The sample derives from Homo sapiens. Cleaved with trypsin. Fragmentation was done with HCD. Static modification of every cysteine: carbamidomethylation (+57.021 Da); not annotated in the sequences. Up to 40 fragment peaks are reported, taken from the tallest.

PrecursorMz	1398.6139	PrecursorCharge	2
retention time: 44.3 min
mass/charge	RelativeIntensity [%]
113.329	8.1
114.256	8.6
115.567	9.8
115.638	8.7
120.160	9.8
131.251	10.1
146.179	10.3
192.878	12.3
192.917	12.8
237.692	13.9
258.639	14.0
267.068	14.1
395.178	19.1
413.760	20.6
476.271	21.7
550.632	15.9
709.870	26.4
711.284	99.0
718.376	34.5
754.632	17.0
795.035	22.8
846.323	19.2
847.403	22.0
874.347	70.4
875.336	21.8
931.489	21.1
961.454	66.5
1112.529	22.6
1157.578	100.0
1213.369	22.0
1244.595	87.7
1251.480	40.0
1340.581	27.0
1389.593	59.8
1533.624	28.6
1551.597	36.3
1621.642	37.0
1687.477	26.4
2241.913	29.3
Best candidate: DSGQWHYFDDNSVSPVNENQIESK isolated at M+1
Confidence: very likely, 90%
PTMs: none
Molecular formula: C120H171N33O45
Bonds covered: 10 of 23
Order not shown by the fragments: S2-H6, F8-D10, N11-V13, P15-V16, N19-Q20, I21-K24
Fragment assignments: y4 at 476.271; y6 at 718.376; y7 at 847.403; y8 at 961.454; y10 at 1157.578; y11 at 1244.595; y23 2+ at 1340.581; b6 at 711.284; b7 at 874.347; b10 at 1251.480; b13 at 1551.597; b13-H2O at 1533.624; b14-NH3 at 1621.642; parent-NH3 2+ at 1389.593